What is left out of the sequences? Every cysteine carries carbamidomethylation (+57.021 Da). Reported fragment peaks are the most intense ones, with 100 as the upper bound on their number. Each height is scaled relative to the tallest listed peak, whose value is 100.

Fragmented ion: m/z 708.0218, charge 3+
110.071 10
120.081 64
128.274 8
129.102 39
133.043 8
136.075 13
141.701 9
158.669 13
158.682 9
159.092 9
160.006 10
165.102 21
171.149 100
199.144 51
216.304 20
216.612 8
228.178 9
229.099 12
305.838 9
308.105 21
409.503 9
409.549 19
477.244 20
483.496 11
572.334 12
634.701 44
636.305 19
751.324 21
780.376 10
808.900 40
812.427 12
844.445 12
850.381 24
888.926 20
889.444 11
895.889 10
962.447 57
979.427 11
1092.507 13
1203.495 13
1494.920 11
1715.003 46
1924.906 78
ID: VVFCPVKEALEVDWSSEK
Reliability: fairly high, 90%
Modified residues: only the fixed ones | Elemental formula: C96H148N22O30S | Calculated monoisotopic mass: 2121.0452 Da | Matched intensity: 54% | Taxon: Homo sapiens | Precursor neutral mass: 2121.044 Da | Residues the ladder does not order: P5-A9, W14-K18
Assigned peaks:
ion	m/z
imm. F	120.081
y1-H2O	129.102
imm. C(cam)	133.043
imm. W	159.092
a2	171.149
b2	199.144
y4-H2O++	216.612
int FC	308.105
y5	636.305
y6	751.324
y14++	808.900
b7-H2O	812.427
y7	850.381
y15++	888.926
y16++	962.447
y8	979.427
y9	1092.507

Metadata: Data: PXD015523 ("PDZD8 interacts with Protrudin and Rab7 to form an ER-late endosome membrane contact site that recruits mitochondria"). Biological source: Homo sapiens. Conditions of this sample: strain: HCT116; material: cells; treatment: DSP crosslinking; extract: immunoprecipitation, on-bead tryptic digest. Protease used: trypsin. Instrument used: Q Exactive Plus. Fragment m/z values are singly charged equivalents where a charge could be assigned, and as recorded otherwise.